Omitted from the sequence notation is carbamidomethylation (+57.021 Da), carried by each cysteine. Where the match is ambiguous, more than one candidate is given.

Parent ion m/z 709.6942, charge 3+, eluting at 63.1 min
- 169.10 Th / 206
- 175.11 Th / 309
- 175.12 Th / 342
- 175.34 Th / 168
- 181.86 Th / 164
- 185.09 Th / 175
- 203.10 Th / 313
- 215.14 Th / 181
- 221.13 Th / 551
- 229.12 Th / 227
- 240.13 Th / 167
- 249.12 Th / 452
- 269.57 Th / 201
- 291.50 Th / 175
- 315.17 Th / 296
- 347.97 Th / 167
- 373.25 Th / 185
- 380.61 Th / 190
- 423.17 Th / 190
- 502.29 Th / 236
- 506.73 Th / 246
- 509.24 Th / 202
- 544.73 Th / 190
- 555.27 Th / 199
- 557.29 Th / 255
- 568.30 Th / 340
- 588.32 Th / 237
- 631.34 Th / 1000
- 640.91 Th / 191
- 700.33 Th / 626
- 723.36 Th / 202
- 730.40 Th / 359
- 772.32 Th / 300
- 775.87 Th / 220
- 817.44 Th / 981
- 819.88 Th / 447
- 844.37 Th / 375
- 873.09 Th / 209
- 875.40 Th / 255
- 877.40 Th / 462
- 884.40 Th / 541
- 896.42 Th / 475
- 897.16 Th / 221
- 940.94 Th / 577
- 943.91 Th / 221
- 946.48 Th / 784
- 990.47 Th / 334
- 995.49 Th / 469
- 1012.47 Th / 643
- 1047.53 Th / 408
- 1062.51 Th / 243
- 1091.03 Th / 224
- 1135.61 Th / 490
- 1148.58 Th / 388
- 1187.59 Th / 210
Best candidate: TTSIATTTTTTTESVEEVVR
How sure: 0.99
Formula: C87H151N23O38 | Precursor error: +0.8 ppm | Matched intensity: 32% | Cleavages seen: 10 of 19 | Source protein: Amyloid-beta precursor protein (APP, P05067) | Residues: 269-288 | Organism: Homo sapiens | Neutral mass: 2126.061 Da | Residues the ladder does not order: S3-T10
Interpreted peaks:
- a2, 175.11
- y1, 175.12
- b2-H2O, 185.09
- b2, 203.10
- y3, 373.25
- y4, 502.29
- b6-H2O, 557.29
- y5, 631.34
- y6, 730.40
- y7, 817.44
- y8, 946.48
- y9, 1047.53
- b11-H2O, 1062.51
- y10, 1148.58

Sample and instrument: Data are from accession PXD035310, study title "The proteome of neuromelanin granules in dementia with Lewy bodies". Sample from Homo sapiens. Exploratory study of the proteome of neuromelanin granules and the surrounding substantia nigra tissue, isolated by laser microdissection from post-mortem brains of dementia with Lewy bodies cases and healthy controls. Global label-free data-dependent proteomics was validated by targeted parallel reaction monitoring. The sample was digested using trypsin. Acquisition details: instrument Orbitrap Fusion Lumos, fragmentation HCD.